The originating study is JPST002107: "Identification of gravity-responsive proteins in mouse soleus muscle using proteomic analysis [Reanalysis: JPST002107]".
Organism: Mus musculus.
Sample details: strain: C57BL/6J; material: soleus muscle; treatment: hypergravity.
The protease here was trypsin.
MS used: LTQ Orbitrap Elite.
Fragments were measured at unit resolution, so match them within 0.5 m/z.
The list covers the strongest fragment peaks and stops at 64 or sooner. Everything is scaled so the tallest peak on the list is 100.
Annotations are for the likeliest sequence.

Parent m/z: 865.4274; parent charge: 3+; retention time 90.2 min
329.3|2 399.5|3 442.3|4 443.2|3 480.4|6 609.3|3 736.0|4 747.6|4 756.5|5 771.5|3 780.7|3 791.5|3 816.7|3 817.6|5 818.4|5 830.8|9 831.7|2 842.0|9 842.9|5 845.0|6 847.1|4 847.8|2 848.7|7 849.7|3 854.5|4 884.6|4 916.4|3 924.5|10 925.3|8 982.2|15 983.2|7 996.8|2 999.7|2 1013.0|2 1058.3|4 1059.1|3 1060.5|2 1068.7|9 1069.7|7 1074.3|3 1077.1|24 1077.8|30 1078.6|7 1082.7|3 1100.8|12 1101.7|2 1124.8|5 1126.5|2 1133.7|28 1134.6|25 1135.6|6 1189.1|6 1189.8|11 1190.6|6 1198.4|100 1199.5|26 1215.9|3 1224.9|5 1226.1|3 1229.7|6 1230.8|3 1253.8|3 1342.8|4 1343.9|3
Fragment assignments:
480.4	y4
609.3	y5 +E
756.5	y6 +F
884.6	y7 +K
999.7	y8 +D
1100.8	y9 +T
1229.7	y10 +E
1342.8	y11 +L
817.6	y13^2 +YQ
924.5	y15^2 +TL
982.2	y16^2 +D
1077.1	y17^2 +W[+3.9949]
1133.7	y18^2 +L
1198.4	y19^2 +E
842.0	y20^3 +K
329.3	b3 +AKE
442.3	b4 +L
747.6	b6 +W[+3.9949]D
848.7	b7 +T
1124.8	b9 +LY
1058.3	b17^2
1082.7	y9-18
849.7	b7 M+1
1101.7	y9 M+1
1230.8	y10 M+1
1343.9	y11 M+1
Interpretation: AKELW[+3.9949]DTLYQLETDKFEFGEK
Assignment confidence: 90%
Calculated mass: 2593.2588 Da | Mass error: +0.6 ppm | Cleavages seen: 17 of 20 | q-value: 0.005 | From protein: Troponin T, fast skeletal muscle (Tnnt3, Q9QZ47) | Protein positions: 214-234